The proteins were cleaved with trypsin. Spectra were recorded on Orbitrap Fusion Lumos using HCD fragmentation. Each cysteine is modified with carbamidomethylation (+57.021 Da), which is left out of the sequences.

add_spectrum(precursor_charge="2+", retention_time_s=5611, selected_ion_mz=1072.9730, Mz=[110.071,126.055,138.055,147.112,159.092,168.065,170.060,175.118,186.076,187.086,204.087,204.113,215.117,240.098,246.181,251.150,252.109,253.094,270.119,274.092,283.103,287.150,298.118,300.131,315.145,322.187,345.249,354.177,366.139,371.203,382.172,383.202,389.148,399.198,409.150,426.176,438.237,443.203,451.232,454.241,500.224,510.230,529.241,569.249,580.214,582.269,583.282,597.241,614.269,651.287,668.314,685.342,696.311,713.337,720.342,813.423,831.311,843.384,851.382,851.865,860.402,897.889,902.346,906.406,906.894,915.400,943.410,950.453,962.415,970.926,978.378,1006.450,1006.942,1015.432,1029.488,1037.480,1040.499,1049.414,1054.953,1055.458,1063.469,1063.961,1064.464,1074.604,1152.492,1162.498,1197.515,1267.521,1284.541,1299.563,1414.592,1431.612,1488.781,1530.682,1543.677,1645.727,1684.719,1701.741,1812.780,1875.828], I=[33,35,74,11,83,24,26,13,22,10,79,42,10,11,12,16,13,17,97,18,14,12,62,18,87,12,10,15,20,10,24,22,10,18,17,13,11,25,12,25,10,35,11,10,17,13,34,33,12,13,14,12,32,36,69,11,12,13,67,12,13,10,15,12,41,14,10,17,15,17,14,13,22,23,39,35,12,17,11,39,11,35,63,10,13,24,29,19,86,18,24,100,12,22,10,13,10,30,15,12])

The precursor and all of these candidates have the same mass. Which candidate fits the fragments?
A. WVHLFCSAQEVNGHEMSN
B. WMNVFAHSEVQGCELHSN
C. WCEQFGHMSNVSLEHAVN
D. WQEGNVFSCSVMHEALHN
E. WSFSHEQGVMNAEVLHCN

D - WQEGNVFSCSVMHEALHN. Compare the matched b and y ions: 3 for A, 1 for B, 1 for C, 16 for D and 1 for E.

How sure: 90%
Fragment ions:
ion	m/z
Imm-H	110.071
Imm-W	159.092
internal LH	251.150
y2-H2O	252.109
y2-NH3	253.094
y2	270.119
a2	287.150
b2-NH3	298.118
b2	315.145
internal ALH	322.187
y3	383.202
b3-H2O	426.176
internal HEAL	451.232
y4	454.241
y5	583.282
b5-H2O	597.241
b6-H2O	696.311
y6	720.342
b7-H2O	843.384
y7	851.382
y16-H2O++	906.894
y8	950.453
y17-H2O++	970.926
b17++	1006.942
y9	1037.480
p-H2O++	1063.961
p-NH3++	1064.464
y10	1197.515
y11-NH3	1267.521
y11	1284.541
y12-NH3	1414.592
y12	1431.612
y13	1530.682
y15-NH3	1684.719
y15	1701.741
y16-H2O	1812.780
b16	1875.828